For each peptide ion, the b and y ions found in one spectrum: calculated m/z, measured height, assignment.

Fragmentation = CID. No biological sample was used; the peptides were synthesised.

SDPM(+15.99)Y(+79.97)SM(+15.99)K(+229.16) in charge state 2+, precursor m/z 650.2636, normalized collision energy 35
376.28 3% y1
447.15 1% b4
523.31 2% y2
549.23 100% y6²⁺
606.75 1% y7²⁺
610.34 7% y3
690.18 4% b5
853.37 4% y4
924.25 2% b7

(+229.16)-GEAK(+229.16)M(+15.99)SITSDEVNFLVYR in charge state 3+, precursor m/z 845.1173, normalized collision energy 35
550.33 50% y4
747.90 100% b10²⁺
812.42 100% b11²⁺
918.97 50% b13²⁺
992.51 50% b14²⁺
1039.56 100% y8
1342.66 50% y11

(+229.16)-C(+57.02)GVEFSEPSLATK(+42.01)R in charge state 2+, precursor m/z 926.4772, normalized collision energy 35
345.22 5% y2
390.20 13% b1
446.27 4% y3
447.22 13% b2
472.26 2% y8²⁺
517.31 5% y4
546.29 24% b3
630.39 3% y5
675.33 45% b4
703.37 1% y12²⁺
717.43 3% y6
731.88 1% y13²⁺
814.48 100% y7
822.40 20% b5
839.42 3% b13²⁺
909.43 24% b6
943.52 7% y8
1030.55 22% y9
1038.48 65% b7
1135.53 2% b8
1177.62 35% y10
1222.56 4% b9
1306.66 23% y11
1335.65 5% b10
1405.73 4% y12
1406.68 11% b11
1462.75 13% y13
1507.73 8% b12
1677.84 6% b13

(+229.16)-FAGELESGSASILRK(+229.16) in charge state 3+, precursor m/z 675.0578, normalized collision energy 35
376.28 31% y1
377.24 31% b1
448.28 19% b2
458.81 6% y6²⁺
502.33 8% y7²⁺
505.30 8% b3
530.84 11% y8²⁺
532.38 6% y2
634.34 50% b4
645.46 6% y3
747.42 31% b5
758.54 3% y4
759.94 14% y12²⁺
788.45 44% y13²⁺
823.97 61% y14²⁺
824.45 100% b14²⁺
845.58 8% y5
876.47 50% b6
916.61 6% y6
963.50 8% b7
1020.52 6% b8
1060.67 6% y8
1107.55 3% b9
1147.70 8% y9
1178.59 3% b10
1265.62 6% b11
1276.74 3% y10

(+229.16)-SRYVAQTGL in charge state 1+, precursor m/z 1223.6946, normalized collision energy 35
473.30 42% b2
636.37 19% b3
735.44 30% b4
751.40 2% y7
806.47 100% b5
907.50 40% y8
934.53 56% b6
1035.58 30% b7
1092.60 93% b8

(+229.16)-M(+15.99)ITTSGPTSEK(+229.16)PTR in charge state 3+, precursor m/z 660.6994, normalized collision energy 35
365.74 100% y4²⁺
373.22 22% y3
377.21 12% b1
430.26 5% y5²⁺
473.78 8% y6²⁺
490.29 6% b2
572.83 19% y8²⁺
591.34 4% b3
601.34 13% y9²⁺
644.86 22% y10²⁺
692.39 4% b4
695.38 20% y11²⁺
730.48 9% y4
745.90 36% y12²⁺
779.42 8% b5
802.45 27% y13²⁺
804.44 49% b11²⁺
836.44 10% b6
852.97 2% b12²⁺
859.52 5% y5
903.49 21% b13²⁺
933.49 5% b7
946.55 6% y6
1034.54 2% b8
1047.60 2% y7
1144.65 2% y8
1201.67 1% y9
1250.61 14% b10
1389.75 2% y11

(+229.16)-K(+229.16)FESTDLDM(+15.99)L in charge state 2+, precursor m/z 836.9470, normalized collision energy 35
526.31 2% b5²⁺
583.83 47% b6²⁺
587.43 3% b1
640.37 10% b7²⁺
697.88 100% b8²⁺
723.32 2% y6
734.50 1% b2
771.40 28% b9²⁺
863.54 5% b3
950.57 1% b4
1051.62 1% b5
1166.65 5% b6
1279.73 2% b7
1394.76 2% b8

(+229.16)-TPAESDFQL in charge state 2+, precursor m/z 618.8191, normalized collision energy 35
260.16 17% y2
331.22 26% b1
407.23 13% y3
499.31 17% b3
522.26 4% y4
609.29 68% y5
628.35 40% b4
715.38 19% b5
738.33 6% y6
830.41 100% b6
906.42 17% y8
977.48 64% b7
1105.54 4% b8

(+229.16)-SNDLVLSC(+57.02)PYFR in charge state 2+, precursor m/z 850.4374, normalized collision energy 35
317.20 4% b1
322.19 2% y2
431.25 7% b2
471.73 1% y7²⁺
546.27 98% b3
582.30 14% y4
659.36 28% b4
742.33 12% y5
758.42 44% b5
829.37 27% y6
871.51 24% b6
942.45 31% y7
958.54 9% b7
1041.52 19% y8
1118.57 14% b8
1154.60 100% y9
1269.63 6% y10
1378.69 4% b10
1383.67 6% y11
1525.76 8% b11

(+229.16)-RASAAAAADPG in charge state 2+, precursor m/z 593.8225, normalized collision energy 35
414.75 2% b7²⁺
450.27 2% b8²⁺
507.78 100% b9²⁺
556.31 2% b10²⁺
899.53 2% b8
1014.55 5% b9